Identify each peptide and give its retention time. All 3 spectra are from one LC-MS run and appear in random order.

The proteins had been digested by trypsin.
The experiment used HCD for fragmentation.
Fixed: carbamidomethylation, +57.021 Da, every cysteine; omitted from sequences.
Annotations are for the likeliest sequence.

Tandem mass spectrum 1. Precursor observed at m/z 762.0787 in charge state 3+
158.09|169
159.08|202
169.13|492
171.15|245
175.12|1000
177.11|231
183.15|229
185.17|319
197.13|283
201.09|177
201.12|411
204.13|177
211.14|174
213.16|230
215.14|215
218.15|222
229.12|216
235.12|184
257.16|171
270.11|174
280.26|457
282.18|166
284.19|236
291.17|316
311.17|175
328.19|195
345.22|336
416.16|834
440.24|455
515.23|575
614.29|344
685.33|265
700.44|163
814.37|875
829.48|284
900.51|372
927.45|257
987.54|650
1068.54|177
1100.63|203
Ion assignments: 175.12 is y1 +R, 345.22 is y3 +AV, 700.44 is y6 +ELL, 829.48 is y7 +E, 900.51 is y8 +A, 987.54 is y9 +S, 1100.63 is y10 +L, 416.16 is b3 +DYH, 515.23 is b4 +V, 614.29 is b5 +V, 685.33 is b6 +A, 814.37 is b7 +E, 927.45 is b8 +I, 158.09 is y1-NH3, 257.16 is y2-NH3, 159.08 is int AS, 185.17 is int VL-CO, 201.09 is int AE, 201.12 is int LS, 213.16 is int VL, 284.19 is int LAV
Call: DYHVVAEIASVLSAEELLAVR (near certain)
Eluted at 76.9 min

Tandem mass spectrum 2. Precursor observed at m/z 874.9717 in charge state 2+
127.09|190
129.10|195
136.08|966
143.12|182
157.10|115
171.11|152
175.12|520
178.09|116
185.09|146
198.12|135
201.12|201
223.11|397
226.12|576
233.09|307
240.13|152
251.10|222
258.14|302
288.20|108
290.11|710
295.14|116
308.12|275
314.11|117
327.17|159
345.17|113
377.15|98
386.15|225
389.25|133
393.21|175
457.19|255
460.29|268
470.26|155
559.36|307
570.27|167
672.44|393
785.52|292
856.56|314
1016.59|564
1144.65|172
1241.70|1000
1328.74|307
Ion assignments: 175.12 is y1 +R, 288.20 is y2 +I, 389.25 is y3 +T, 460.29 is y4 +A, 559.36 is y5 +V, 672.44 is y6 +I, 785.52 is y7 +I, 856.56 is y8 +A, 1016.59 is y9 +C, 1144.65 is y10 +Q, 1241.70 is y11 +P, 1328.74 is y12 +S, 251.10 is b2 +YS, 308.12 is b3 +G, 233.09 is b2-H2O, 290.11 is b3-H2O, 223.11 is a2, 143.12 is int GL-CO, 157.10 is int SP-CO, 171.11 is int GL, 185.09 is int SP, 198.12 is int PQ-CO, 201.12 is int LS, 226.12 is int PQ, 240.13 is int SGL-H2O, 258.14 is int SGL, 386.15 is int PQC, 457.19 is int PQCA, 570.27 is int PQCAI, 136.08 is imm(Y)
Call: YSGLSPQCAIIVATIR (near certain)
Eluted at 58.4 min

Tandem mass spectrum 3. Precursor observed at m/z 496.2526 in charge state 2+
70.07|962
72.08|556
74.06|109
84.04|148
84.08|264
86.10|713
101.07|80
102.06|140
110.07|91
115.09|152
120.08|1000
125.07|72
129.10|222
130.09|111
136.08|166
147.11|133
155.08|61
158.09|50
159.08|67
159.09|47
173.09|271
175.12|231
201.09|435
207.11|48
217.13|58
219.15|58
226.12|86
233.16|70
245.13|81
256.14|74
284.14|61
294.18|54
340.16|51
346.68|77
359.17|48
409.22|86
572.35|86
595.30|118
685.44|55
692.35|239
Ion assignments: 175.12 is y1 +R, 409.22 is y3 +SF, 595.30 is y4 +W, 692.35 is y5 +P, 346.68 is y5++, 201.09 is b2 +AE, 158.09 is y1-NH3, 173.09 is a2, 256.14 is int PW-CO, 284.14 is int PW, 70.07 is imm(P), 72.08 is imm(V), 84.04 is imm(E-H2O), 102.06 is imm(E), 120.08 is imm(F), 159.09 is imm(W)
Call: AEVPWSFR (near certain)
Eluted at 42.1 min